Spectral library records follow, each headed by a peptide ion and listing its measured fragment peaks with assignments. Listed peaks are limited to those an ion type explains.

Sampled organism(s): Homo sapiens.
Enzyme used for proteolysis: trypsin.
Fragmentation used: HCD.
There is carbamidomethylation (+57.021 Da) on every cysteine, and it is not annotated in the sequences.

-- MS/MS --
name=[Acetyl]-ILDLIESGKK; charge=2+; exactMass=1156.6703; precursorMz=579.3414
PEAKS
• 128.107 — 93 (a1)
• 129.102 — 5 (y1-H2O)
• 147.113 — 7 (y1)
• 186.124 — 3 (int GK)
• 201.123 — 2 (int LD-CO)
• 229.119 — 6 (int LD)
• 241.191 — 47 (a2)
• 251.178 — 5 (b2-H2O)
• 269.186 — 13 (b2)
• 273.156 — 5 (int SGK)
• 332.233 — 4 (y3)
• 342.202 — 12 (int LDL)
• 384.213 — 31 (b3)
• 419.260 — 11 (y4)
• 548.302 — 17 (y5)
• 570.339 — 9 (parent-H2O++)
• 661.387 — 19 (y6)
• 774.470 — 15 (y7)
• 889.498 — 100 (y8)
• 1002.582 — 37 (y9)
Chance of being right: 99%

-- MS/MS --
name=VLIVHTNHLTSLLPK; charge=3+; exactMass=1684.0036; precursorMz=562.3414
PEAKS
• 110.072 — 35 (immonium H)
• 129.102 — 72 (y1-H2O)
• 130.086 — 18 (y1-NH3)
• 147.113 — 38 (y1)
• 173.128 — 16 (int SL-CO)
• 185.165 — 78 (a2)
• 199.180 — 40 (int LI-CO)
• 201.123 — 17 (int SL)
• 213.160 — 46 (b2)
• 226.155 — 16 (y2-H2O)
• 227.175 — 16 (int LI)
• 244.166 — 100 (y2)
• 630.857 — 18 (y11++)
• 658.417 — 14 (y6)
• 680.391 — 14 (y12++)
• 736.933 — 18 (y13++)
• 793.480 — 10 (y14++)
Chance of being right: 99%